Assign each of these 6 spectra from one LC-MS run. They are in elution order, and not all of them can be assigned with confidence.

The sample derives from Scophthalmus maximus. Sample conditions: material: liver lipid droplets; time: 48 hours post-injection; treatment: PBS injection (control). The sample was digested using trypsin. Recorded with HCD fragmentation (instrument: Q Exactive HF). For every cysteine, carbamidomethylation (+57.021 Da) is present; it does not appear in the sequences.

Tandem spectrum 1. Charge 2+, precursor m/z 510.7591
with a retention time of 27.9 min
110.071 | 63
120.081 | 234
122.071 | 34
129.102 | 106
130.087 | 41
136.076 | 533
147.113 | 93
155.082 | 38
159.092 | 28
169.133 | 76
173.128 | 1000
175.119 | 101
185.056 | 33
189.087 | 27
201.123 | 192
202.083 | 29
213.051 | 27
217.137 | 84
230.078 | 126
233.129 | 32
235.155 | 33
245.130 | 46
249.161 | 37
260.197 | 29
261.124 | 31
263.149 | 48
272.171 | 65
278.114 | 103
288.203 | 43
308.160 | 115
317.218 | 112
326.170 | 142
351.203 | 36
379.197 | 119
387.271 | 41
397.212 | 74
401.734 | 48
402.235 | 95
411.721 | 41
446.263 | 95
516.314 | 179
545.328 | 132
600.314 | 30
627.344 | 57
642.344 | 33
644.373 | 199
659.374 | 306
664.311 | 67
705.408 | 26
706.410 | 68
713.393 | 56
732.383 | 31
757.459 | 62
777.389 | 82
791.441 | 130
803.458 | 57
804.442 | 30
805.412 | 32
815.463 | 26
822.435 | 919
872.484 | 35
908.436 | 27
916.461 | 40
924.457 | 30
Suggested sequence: DNFQEVLR (prob. 99%)
Calculated monoisotopic mass: 1019.5036 Da
Mass error: +0.0 ppm
Peak annotations:
110.071 | 63 "n/a"
120.081 | 234 "immonium F"
122.071 | 34 "n/a"
129.102 | 106 "n/a"
130.087 | 41 "n/a"
136.076 | 533 "n/a"
147.113 | 93 "n/a"
155.082 | 38 "n/a"
159.092 | 28 "n/a"
169.133 | 76 "n/a"
173.128 | 1000 "n/a"
175.119 | 101 "y1"
185.056 | 33 "n/a"
189.087 | 27 "n/a"
201.123 | 192 "n/a"
202.083 | 29 "a2"
213.051 | 27 "b2-NH3"
217.137 | 84 "n/a"
230.078 | 126 "b2"
233.129 | 32 "n/a"
235.155 | 33 "n/a"
245.130 | 46 "n/a"
249.161 | 37 "n/a"
260.197 | 29 "n/a"
261.124 | 31 "n/a"
263.149 | 48 "n/a"
272.171 | 65 "n/a"
278.114 | 103 "n/a"
288.203 | 43 "y2"
308.160 | 115 "n/a"
317.218 | 112 "n/a"
326.170 | 142 "n/a"
351.203 | 36 "n/a"
379.197 | 119 "n/a"
387.271 | 41 "y3"
397.212 | 74 "n/a"
401.734 | 48 "n/a"
402.235 | 95 "n/a"
411.721 | 41 "n/a"
446.263 | 95 "n/a"
516.314 | 179 "y4"
545.328 | 132 "n/a"
600.314 | 30 "n/a"
627.344 | 57 "y5-NH3"
642.344 | 33 "n/a"
644.373 | 199 "y5"
659.374 | 306 "n/a"
664.311 | 67 "n/a"
705.408 | 26 "n/a"
706.410 | 68 "n/a"
713.393 | 56 "n/a"
732.383 | 31 "n/a"
757.459 | 62 "n/a"
777.389 | 82 "n/a"
791.441 | 130 "y6"
803.458 | 57 "n/a"
804.442 | 30 "n/a"
805.412 | 32 "n/a"
815.463 | 26 "n/a"
822.435 | 919 "n/a"
872.484 | 35 "n/a"
908.436 | 27 "n/a"
916.461 | 40 "n/a"
924.457 | 30 "n/a"

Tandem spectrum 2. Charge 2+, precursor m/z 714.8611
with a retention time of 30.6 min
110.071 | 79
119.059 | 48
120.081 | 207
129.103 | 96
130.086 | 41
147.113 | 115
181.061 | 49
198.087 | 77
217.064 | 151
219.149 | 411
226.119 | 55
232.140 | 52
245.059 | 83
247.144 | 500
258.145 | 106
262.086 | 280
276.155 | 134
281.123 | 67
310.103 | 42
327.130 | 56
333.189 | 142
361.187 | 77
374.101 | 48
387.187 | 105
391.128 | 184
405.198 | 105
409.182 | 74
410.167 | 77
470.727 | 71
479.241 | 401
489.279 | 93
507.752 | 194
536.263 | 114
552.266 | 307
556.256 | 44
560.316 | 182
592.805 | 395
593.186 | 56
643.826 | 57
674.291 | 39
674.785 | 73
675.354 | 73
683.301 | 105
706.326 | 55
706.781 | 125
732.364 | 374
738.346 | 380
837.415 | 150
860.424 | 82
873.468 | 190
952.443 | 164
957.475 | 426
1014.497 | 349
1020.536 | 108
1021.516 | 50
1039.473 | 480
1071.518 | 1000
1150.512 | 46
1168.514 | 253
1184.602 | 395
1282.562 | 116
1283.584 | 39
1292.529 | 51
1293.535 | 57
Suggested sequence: (ac)-THQFPSLTAEQK (prob. 70%) / (ac)-THQFPSLTAQEK (prob. 20%)
The order of two neighbouring residues is in doubt.
Peak annotations for the first candidate:
110.071 | 79 "immonium H"
119.059 | 48 "n/a"
120.081 | 207 "immonium F"
129.103 | 96 "y1-H2O"
130.086 | 41 "y1-NH3"
147.113 | 115 "y1"
181.061 | 49 "n/a"
198.087 | 77 "n/a"
217.064 | 151 "n/a"
219.149 | 411 "n/a"
226.119 | 55 "n/a"
232.140 | 52 "n/a"
245.059 | 83 "n/a"
247.144 | 500 "n/a"
258.145 | 106 "y2-NH3"
262.086 | 280 "n/a"
276.155 | 134 "n/a"
281.123 | 67 "b2"
310.103 | 42 "n/a"
327.130 | 56 "n/a"
333.189 | 142 "n/a"
361.187 | 77 "n/a"
374.101 | 48 "n/a"
387.187 | 105 "y3-NH3"
391.128 | 184 "n/a"
405.198 | 105 "n/a"
409.182 | 74 "b3"
410.167 | 77 "n/a"
470.727 | 71 "n/a"
479.241 | 401 "n/a"
489.279 | 93 "n/a"
507.752 | 194 "n/a"
536.263 | 114 "n/a"
552.266 | 307 "n/a"
556.256 | 44 "b4"
560.316 | 182 "n/a"
592.805 | 395 "n/a"
593.186 | 56 "n/a"
643.826 | 57 "n/a"
674.291 | 39 "n/a"
674.785 | 73 "n/a"
675.354 | 73 "n/a"
683.301 | 105 "n/a"
706.326 | 55 "n/a"
706.781 | 125 "n/a"
732.364 | 374 "n/a"
738.346 | 380 "n/a"
837.415 | 150 "n/a"
860.424 | 82 "n/a"
873.468 | 190 "y8"
952.443 | 164 "n/a"
957.475 | 426 "n/a"
1014.497 | 349 "n/a"
1020.536 | 108 "y9"
1021.516 | 50 "n/a"
1039.473 | 480 "n/a"
1071.518 | 1000 "n/a"
1150.512 | 46 "n/a"
1168.514 | 253 "n/a"
1184.602 | 395 "n/a"
1282.562 | 116 "n/a"
1283.584 | 39 "n/a"
1292.529 | 51 "n/a"
1293.535 | 57 "n/a"
Probable co-eluting peptide: M(ox)NESDVWFEEK, charge 2, m/z 715.30; its peaks: b2 262.086, y2 276.155, b3 391.128, y3 405.198, y4 552.266, b5 593.186, y5 738.346, y6 837.415, y7 952.443, y8 1039.473, y9 1168.514, y10 1282.562

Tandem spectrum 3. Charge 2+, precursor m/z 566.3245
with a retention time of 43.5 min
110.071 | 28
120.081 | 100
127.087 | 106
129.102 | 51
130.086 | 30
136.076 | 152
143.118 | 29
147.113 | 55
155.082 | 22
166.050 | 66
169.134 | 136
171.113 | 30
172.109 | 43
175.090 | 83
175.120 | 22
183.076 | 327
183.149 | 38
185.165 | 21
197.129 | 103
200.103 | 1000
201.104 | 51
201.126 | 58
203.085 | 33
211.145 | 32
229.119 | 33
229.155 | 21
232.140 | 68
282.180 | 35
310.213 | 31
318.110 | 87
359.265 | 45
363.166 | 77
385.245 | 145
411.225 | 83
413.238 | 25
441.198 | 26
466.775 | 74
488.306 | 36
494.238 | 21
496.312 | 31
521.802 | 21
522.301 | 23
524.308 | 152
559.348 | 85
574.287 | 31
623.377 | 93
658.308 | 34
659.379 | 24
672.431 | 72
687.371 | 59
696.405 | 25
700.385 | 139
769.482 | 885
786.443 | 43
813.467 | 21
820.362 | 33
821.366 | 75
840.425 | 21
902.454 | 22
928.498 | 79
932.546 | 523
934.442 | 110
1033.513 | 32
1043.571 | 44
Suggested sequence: AQYPIAELVK (prob. 99%)
Calculated monoisotopic mass: 1130.6336 Da
Mass error: +0.8 ppm
Peak annotations:
110.071 | 28 "n/a"
120.081 | 100 "n/a"
127.087 | 106 "n/a"
129.102 | 51 "y1-H2O"
130.086 | 30 "y1-NH3"
136.076 | 152 "immonium Y"
143.118 | 29 "n/a"
147.113 | 55 "y1"
155.082 | 22 "n/a"
166.050 | 66 "n/a"
169.134 | 136 "n/a"
171.113 | 30 "n/a"
172.109 | 43 "a2"
175.090 | 83 "n/a"
175.120 | 22 "n/a"
183.076 | 327 "b2-NH3"
183.149 | 38 "int. PI-CO"
185.165 | 21 "n/a"
197.129 | 103 "n/a"
200.103 | 1000 "b2"
201.104 | 51 "n/a"
201.126 | 58 "n/a"
203.085 | 33 "n/a"
211.145 | 32 "int. PI"
229.119 | 33 "n/a"
229.155 | 21 "y2-NH3"
232.140 | 68 "n/a"
282.180 | 35 "int. PIA"
310.213 | 31 "n/a"
318.110 | 87 "n/a"
359.265 | 45 "y3"
363.166 | 77 "b3"
385.245 | 145 "y7++"
411.225 | 83 "int. PIAE"
413.238 | 25 "int. AELV"
441.198 | 26 "n/a"
466.775 | 74 "y8++"
488.306 | 36 "y4"
494.238 | 21 "n/a"
496.312 | 31 "n/a"
521.802 | 21 "y9-H2O++"
522.301 | 23 "y9-H2O++ 13C"
524.308 | 152 "int. PIAEL"
559.348 | 85 "y5"
574.287 | 31 "n/a"
623.377 | 93 "int. PIAELV"
658.308 | 34 "n/a"
659.379 | 24 "n/a"
672.431 | 72 "y6"
687.371 | 59 "n/a"
696.405 | 25 "n/a"
700.385 | 139 "n/a"
769.482 | 885 "y7"
786.443 | 43 "n/a"
813.467 | 21 "n/a"
820.362 | 33 "n/a"
821.366 | 75 "n/a"
840.425 | 21 "n/a"
902.454 | 22 "n/a"
928.498 | 79 "n/a"
932.546 | 523 "y8"
934.442 | 110 "n/a"
1033.513 | 32 "n/a"
1043.571 | 44 "y9-NH3"

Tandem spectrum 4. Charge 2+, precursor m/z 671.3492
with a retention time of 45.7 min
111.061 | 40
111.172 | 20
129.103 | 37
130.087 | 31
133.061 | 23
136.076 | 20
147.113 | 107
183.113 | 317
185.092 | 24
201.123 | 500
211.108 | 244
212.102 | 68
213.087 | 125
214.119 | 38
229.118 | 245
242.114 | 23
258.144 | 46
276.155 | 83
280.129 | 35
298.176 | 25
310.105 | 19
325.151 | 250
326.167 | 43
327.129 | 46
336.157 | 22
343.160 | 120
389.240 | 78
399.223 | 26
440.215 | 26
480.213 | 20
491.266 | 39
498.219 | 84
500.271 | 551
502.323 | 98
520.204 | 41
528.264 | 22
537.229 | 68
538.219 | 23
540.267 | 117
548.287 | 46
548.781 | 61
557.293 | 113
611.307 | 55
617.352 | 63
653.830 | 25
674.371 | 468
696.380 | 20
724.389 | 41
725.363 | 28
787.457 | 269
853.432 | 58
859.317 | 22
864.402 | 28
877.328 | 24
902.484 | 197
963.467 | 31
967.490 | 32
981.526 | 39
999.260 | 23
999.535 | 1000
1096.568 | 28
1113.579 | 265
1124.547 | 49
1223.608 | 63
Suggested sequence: EVNPDIGDILEK (prob. 99%)
Calculated monoisotopic mass: 1340.6824 Da
Mass error: +1.1 ppm
Peak annotations:
111.061 | 40 "n/a"
111.172 | 20 "n/a"
129.103 | 37 "y1-H2O"
130.087 | 31 "y1-NH3"
133.061 | 23 "n/a"
136.076 | 20 "n/a"
147.113 | 107 "y1"
183.113 | 317 "n/a"
185.092 | 24 "int. PD-CO"
201.123 | 500 "a2"
211.108 | 244 "b2-H2O"
212.102 | 68 "int. NP"
213.087 | 125 "int. PD"
214.119 | 38 "int. VN"
229.118 | 245 "b2"
242.114 | 23 "n/a"
258.144 | 46 "y2-H2O"
276.155 | 83 "y2"
280.129 | 35 "n/a"
298.176 | 25 "n/a"
310.105 | 19 "n/a"
325.151 | 250 "b3-H2O"
326.167 | 43 "n/a"
327.129 | 46 "int. NPD"
336.157 | 22 "n/a"
343.160 | 120 "b3"
389.240 | 78 "y3"
399.223 | 26 "int. IGDI"
440.215 | 26 "b4"
480.213 | 20 "n/a"
491.266 | 39 "y9-H2O++"
498.219 | 84 "int. PDIGD"
500.271 | 551 "y9++"
502.323 | 98 "y4"
520.204 | 41 "n/a"
528.264 | 22 "n/a"
537.229 | 68 "b5-H2O"
538.219 | 23 "b5-NH3"
540.267 | 117 "n/a"
548.287 | 46 "y10-H2O++"
548.781 | 61 "y10-NH3++"
557.293 | 113 "y10++"
611.307 | 55 "int. PDIGDI"
617.352 | 63 "y5"
653.830 | 25 "n/a"
674.371 | 468 "y6"
696.380 | 20 "n/a"
724.389 | 41 "n/a"
725.363 | 28 "n/a"
787.457 | 269 "y7"
853.432 | 58 "n/a"
859.317 | 22 "n/a"
864.402 | 28 "n/a"
877.328 | 24 "n/a"
902.484 | 197 "y8"
963.467 | 31 "n/a"
967.490 | 32 "n/a"
981.526 | 39 "y9-H2O"
999.260 | 23 "n/a"
999.535 | 1000 "y9"
1096.568 | 28 "n/a"
1113.579 | 265 "y10"
1124.547 | 49 "n/a"
1223.608 | 63 "n/a"

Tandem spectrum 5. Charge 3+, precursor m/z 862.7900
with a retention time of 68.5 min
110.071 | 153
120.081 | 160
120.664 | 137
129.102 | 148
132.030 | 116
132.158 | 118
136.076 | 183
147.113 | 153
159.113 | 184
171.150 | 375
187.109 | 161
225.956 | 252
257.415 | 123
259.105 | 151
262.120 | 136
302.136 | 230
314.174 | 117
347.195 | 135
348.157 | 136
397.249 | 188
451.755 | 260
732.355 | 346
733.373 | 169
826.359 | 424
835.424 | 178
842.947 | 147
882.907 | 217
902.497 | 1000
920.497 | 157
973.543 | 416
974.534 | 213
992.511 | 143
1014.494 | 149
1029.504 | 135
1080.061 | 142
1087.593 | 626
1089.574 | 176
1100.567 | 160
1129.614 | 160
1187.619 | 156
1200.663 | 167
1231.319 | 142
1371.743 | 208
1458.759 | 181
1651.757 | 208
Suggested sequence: VVDASIM(ox)PSIVSGNLNAPTIMIAEK (prob. 90%)
Calculated monoisotopic mass: 2585.3445 Da
Mass error: +1.4 ppm
Peak annotations:
110.071 | 153 "n/a"
120.081 | 160 "n/a"
120.664 | 137 "n/a"
129.102 | 148 "y1-H2O"
132.030 | 116 "n/a"
132.158 | 118 "n/a"
136.076 | 183 "n/a"
147.113 | 153 "y1"
159.113 | 184 "int. VS-CO"
171.150 | 375 "a2"
187.109 | 161 "int. VS"
225.956 | 252 "n/a"
257.415 | 123 "n/a"
259.105 | 151 "int. SGN"
262.120 | 136 "n/a"
302.136 | 230 "n/a"
314.174 | 117 "b3"
347.195 | 135 "y3"
348.157 | 136 "int. SIM(ox)"
397.249 | 188 "int. PSIV"
451.755 | 260 "y8++"
732.355 | 346 "b7"
733.373 | 169 "n/a"
826.359 | 424 "n/a"
835.424 | 178 "n/a"
842.947 | 147 "n/a"
882.907 | 217 "n/a"
902.497 | 1000 "y8"
920.497 | 157 "n/a"
973.543 | 416 "y9"
974.534 | 213 "n/a"
992.511 | 143 "y19-H2O++"
1014.494 | 149 "n/a"
1029.504 | 135 "n/a"
1080.061 | 142 "n/a"
1087.593 | 626 "y10"
1089.574 | 176 "n/a"
1100.567 | 160 "n/a"
1129.614 | 160 "n/a"
1187.619 | 156 "n/a"
1200.663 | 167 "y11"
1231.319 | 142 "n/a"
1371.743 | 208 "y13"
1458.759 | 181 "y14"
1651.757 | 208 "n/a"

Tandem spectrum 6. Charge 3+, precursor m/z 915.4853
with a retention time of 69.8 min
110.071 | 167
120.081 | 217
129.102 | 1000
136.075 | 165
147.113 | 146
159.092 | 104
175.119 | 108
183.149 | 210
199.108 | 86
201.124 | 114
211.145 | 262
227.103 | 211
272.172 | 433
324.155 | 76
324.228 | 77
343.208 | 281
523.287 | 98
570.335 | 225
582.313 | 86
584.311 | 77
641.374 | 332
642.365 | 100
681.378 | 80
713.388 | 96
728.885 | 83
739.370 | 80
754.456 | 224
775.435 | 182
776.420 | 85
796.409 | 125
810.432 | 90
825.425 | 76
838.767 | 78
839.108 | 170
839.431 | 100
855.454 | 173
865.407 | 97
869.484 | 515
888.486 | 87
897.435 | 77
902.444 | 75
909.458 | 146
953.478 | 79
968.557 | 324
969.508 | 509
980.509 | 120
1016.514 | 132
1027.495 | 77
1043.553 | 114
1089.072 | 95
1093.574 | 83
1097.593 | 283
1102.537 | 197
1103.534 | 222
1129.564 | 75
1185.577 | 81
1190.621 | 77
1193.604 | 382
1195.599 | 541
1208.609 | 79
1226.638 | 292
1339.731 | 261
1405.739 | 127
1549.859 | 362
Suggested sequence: VKDQLEAANPEPIIEEVDLANLAPR (prob. 99%)
Calculated monoisotopic mass: 2743.4392 Da
Mass error: -1.9 ppm
Peak annotations:
110.071 | 167 "n/a"
120.081 | 217 "n/a"
129.102 | 1000 "n/a"
136.075 | 165 "n/a"
147.113 | 146 "n/a"
159.092 | 104 "n/a"
175.119 | 108 "y1"
183.149 | 210 "n/a"
199.108 | 86 "int. PE-CO"
201.124 | 114 "n/a"
211.145 | 262 "b2-NH3"
227.103 | 211 "int. PE"
272.172 | 433 "y2"
324.155 | 76 "int. PEP"
324.228 | 77 "int. PII"
343.208 | 281 "y3"
523.287 | 98 "n/a"
570.335 | 225 "y5"
582.313 | 86 "int. PIIEE"
584.311 | 77 "n/a"
641.374 | 332 "y6"
642.365 | 100 "n/a"
681.378 | 80 "int. PIIEEV"
713.388 | 96 "b6"
728.885 | 83 "n/a"
739.370 | 80 "n/a"
754.456 | 224 "y7"
775.435 | 182 "y14++"
776.420 | 85 "n/a"
796.409 | 125 "n/a"
810.432 | 90 "n/a"
825.425 | 76 "n/a"
838.767 | 78 "n/a"
839.108 | 170 "n/a"
839.431 | 100 "n/a"
855.454 | 173 "b8"
865.407 | 97 "n/a"
869.484 | 515 "y8"
888.486 | 87 "y16++"
897.435 | 77 "n/a"
902.444 | 75 "n/a"
909.458 | 146 "n/a"
953.478 | 79 "n/a"
968.557 | 324 "y9"
969.508 | 509 "b9"
980.509 | 120 "n/a"
1016.514 | 132 "n/a"
1027.495 | 77 "n/a"
1043.553 | 114 "b19-H2O++"
1089.072 | 95 "n/a"
1093.574 | 83 "n/a"
1097.593 | 283 "y10"
1102.537 | 197 "n/a"
1103.534 | 222 "n/a"
1129.564 | 75 "n/a"
1185.577 | 81 "n/a"
1190.621 | 77 "n/a"
1193.604 | 382 "n/a"
1195.599 | 541 "b11"
1208.609 | 79 "n/a"
1226.638 | 292 "y11"
1339.731 | 261 "y12"
1405.739 | 127 "b13"
1549.859 | 362 "y14"